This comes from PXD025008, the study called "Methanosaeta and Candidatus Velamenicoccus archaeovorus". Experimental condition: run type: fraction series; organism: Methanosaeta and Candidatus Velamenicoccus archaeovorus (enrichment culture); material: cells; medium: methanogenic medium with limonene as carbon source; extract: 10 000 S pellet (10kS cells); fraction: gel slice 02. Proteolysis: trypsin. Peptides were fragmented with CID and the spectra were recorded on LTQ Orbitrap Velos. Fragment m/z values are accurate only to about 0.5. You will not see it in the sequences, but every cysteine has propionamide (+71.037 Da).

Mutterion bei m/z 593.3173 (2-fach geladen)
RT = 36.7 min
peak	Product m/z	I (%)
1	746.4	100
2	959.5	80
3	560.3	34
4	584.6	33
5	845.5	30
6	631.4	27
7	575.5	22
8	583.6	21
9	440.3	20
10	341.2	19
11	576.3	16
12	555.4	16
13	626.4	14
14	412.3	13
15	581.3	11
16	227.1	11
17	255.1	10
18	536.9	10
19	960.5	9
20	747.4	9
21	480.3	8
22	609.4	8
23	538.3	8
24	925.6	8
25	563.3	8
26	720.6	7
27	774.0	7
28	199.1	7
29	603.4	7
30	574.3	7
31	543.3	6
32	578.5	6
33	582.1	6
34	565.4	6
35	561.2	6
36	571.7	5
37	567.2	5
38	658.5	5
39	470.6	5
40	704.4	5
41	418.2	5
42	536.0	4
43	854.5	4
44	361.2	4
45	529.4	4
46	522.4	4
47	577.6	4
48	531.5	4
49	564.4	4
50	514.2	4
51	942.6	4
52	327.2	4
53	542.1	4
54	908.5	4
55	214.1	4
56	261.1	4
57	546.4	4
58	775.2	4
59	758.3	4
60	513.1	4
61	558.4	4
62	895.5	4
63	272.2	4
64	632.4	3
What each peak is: y_2 = 261.1, y_5 = 560.3, y_6 = 631.4, y_7 = 746.4, y_8 = 845.5, y_9 = 959.5, y_9++ = 480.3, y_10++ = 536.9, b_2 = 227.1, b_3 = 341.2, b_4 = 440.3, b_5 = 555.4, b_6 = 626.4, b_8 = 854.5, b_9 = 925.6, b_5-NH3 = 538.3, b_6-NH3 = 609.4, b_9-NH3 = 908.5, a_4 = 412.3, precursor-H2O++ = 584.6, y_5 M+1 = 561.2, y_6 M+1 = 632.4, y_7 M+1 = 747.4, y_9 M+1 = 960.5
Peptide: ILNVDAPMANK
Chance of being right: 0.99
PTMs: none; Chemical formula: C51H88N14O16S; Calculated monoisotopic mass: 1184.6223 Da; Mass error: -1.9 ppm; Order not shown by the fragments: P7-M8, N10-K11